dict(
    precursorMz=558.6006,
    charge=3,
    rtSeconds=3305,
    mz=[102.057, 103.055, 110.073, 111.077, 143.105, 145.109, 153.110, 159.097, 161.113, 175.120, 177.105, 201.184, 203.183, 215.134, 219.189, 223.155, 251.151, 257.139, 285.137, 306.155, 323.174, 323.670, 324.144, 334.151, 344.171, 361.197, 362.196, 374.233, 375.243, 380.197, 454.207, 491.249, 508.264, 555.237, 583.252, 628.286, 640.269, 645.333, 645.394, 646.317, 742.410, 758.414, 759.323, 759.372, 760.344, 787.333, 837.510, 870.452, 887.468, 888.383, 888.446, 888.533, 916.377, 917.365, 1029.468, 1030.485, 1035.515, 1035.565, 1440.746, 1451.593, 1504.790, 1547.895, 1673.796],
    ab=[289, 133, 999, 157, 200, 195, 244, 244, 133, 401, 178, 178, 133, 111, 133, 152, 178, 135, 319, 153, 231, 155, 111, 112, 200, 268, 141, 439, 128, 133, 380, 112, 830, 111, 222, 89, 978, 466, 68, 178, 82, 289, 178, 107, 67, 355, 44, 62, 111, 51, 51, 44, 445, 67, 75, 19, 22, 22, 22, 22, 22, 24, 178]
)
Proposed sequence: [iTRAQ8plex]-C[Methylthio]EGFELHFWR
Match confidence: 0.99
Modified residues: an iTRAQ 8-plex tag on the N-terminus and methylthio (MMTS) blocking on C1
Precursor error: +0.2 ppm
Bond coverage: 9 of 9
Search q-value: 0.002
Protein's organism: Homo sapiens
Residues the ladder does not order: none
Peak annotations: imm. H (110.07) | imm. H 13C (111.08) | y1 (175.12) | int. LH-CO (223.16) | int. LH (251.15) | y2-NH3 (344.17) | y2 (361.20) | b1 (454.21) | y3-NH3 (491.25) | y3 (508.26) | b2 (583.25) | b3 (640.27) | y4 (645.33) | y5 (758.41) | b4 (787.33) | y6 (887.47) | a5 (888.38) | b5 (916.38) | b6 (1029.47)

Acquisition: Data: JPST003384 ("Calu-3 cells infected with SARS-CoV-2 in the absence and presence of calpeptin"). Species: Homo sapiens. Conditions of this sample: strain: Calu-3; material: cells. Proteolysis: trypsin. MS/MS acquired on TripleTOF 5600.